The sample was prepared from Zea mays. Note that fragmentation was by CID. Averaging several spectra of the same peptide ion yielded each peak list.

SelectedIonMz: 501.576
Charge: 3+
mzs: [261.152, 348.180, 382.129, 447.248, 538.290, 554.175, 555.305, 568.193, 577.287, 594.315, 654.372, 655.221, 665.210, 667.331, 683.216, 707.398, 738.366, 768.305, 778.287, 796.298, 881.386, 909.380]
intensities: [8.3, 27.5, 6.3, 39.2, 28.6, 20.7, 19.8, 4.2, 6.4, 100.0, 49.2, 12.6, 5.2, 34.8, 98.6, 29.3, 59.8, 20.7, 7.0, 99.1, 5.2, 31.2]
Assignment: DEHGDELLFVSNK
Conf.: secure
Other contenders: none in contention
Modified residues: none
Calculated mass: 1501.7049 Da
Explained intensity: 72%
Peak labels:
y_2	261.152
y_3	348.180
y_4	447.248
y_5	594.315
y_6	707.398
b_3	382.129
b_5	554.175
b_6	683.216
b_7	796.298
b_8	909.380
y_5-NH3	577.287
b_6-H2O	665.210
b_7-H2O	778.287
a_6	655.221
a_7	768.305
a_8	881.386